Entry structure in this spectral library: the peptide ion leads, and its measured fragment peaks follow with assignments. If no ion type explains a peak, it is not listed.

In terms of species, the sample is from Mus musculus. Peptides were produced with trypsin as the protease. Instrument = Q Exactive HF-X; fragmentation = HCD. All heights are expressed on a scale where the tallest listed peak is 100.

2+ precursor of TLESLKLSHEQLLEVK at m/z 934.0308
129.102 Th, 100 = y1-H2O
147.113 Th, 20 = y1
187.144 Th, 40 = a2
215.139 Th, 39 = b2
344.183 Th, 12 = b3
357.212 Th, 15 = y3-H2O
375.225 Th, 16 = y3
413.202 Th, 17 = b4-H2O
431.213 Th, 16 = b4
488.311 Th, 14 = y4
516.299 Th, 7 = a5
526.288 Th, 13 = b5-H2O
544.298 Th, 9 = b5
633.840 Th, 18 = b11++
690.382 Th, 18 = b12++
746.927 Th, 11 = b13++
785.478 Th, 14 = b7
811.443 Th, 28 = b14++
1082.584 Th, 33 = y9
1195.669 Th, 27 = y10
1323.771 Th, 17 = y11
1492.837 Th, 10 = b13
1621.866 Th, 8 = b14
ID confidence: 99%